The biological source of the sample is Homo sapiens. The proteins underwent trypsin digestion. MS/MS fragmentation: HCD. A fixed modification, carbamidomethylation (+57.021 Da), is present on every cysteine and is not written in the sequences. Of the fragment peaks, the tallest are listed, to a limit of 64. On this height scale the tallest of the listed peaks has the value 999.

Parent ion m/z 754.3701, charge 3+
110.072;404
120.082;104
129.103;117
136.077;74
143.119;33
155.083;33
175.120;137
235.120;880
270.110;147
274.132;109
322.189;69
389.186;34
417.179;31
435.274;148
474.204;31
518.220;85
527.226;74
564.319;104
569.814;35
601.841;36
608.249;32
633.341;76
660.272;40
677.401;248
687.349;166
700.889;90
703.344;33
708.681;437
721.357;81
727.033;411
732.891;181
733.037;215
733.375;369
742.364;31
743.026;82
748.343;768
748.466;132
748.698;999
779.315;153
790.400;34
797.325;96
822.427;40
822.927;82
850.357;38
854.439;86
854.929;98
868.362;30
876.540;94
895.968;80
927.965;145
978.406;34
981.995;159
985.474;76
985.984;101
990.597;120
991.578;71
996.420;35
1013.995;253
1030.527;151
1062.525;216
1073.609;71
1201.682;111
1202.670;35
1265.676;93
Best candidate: HPGDFGADAQGAM(ox)NKALELFR
Match probability: 99%
Molecular formula: C98H149N29O31S
Monoisotopic mass: 2260.0695 Da
Intensity explained: 72%
Cleavages seen: 16 of 20
Organism: Homo sapiens
Assigned peaks: 110.072 H immonium; 120.082 F immonium; 155.083 int. PG; 175.120 y1+; 235.120 b2+; 270.110 int. PGD; 274.132 b3-H2O+; 322.189 y2+; 417.179 int. PGDF; 435.274 y3+; 474.204 int. PGDFG; 518.220 b11-H2O++; 527.226 b11++; 564.319 y4+; 633.341 y11++; 677.401 y5+; 700.889 y13-CH4SO++; 708.681 y20+++; 732.891 y13++; 733.037 p-CH4SO+++; 733.375 p-CH4SO+++ iso1; 748.698 p-NH3+++; 779.315 b8-H2O+; 790.400 y14++; 797.325 b8+; 850.357 b9-H2O+; 854.439 y16++; 868.362 b9+; 876.540 y7+; 895.968 y17-CH4SO++; 927.965 y17++; 978.406 b10-H2O+; 981.995 y19-CH4SO++; 985.474 y18++; 985.984 y18++ iso1; 996.420 b10+; 1013.995 y19++; 1062.525 y20++; 1073.609 y9-CH4SO+; 1201.682 y11-CH4SO+; 1265.676 y11+